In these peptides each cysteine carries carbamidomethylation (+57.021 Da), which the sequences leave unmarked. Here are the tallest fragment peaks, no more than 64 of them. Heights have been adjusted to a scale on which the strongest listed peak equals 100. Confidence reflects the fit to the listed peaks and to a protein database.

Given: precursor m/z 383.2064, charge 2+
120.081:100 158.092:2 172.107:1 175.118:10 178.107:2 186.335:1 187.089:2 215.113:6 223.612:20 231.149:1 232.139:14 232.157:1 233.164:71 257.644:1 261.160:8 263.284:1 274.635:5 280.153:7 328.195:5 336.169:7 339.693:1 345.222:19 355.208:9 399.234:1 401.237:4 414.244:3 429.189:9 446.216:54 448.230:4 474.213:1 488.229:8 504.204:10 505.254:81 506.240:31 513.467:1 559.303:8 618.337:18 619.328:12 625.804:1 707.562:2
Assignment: FLCLGR [probable, 95%]
Modified residues: only the fixed ones
Elemental formula: C34H56N10O8S
Monoisotopic mass: 764.4003 Da
Mass error: -2.7 ppm
Intensity explained: 63%
Precursor neutral mass: 764.398 Da
Residues the ladder does not order: none
Peak labels:
| m/z | ion |
|---|---|
| 120.08 | imm. F |
| 505.25 | y4 |
| 233.16 | a2 |
| 345.22 | y3 |
| 618.34 | y5 |
| 232.14 | y2 |
| 175.12 | y1 |
| 261.16 | b2 |
| 488.23 | y4-NH3 |
| 215.11 | y2-NH3 |
| 328.20 | y3-NH3 |
| 158.09 | y1-NH3 |

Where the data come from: The analysed material came from Homo sapiens. The proteins had been digested by trypsin. Fragmentation was carried out by HCD.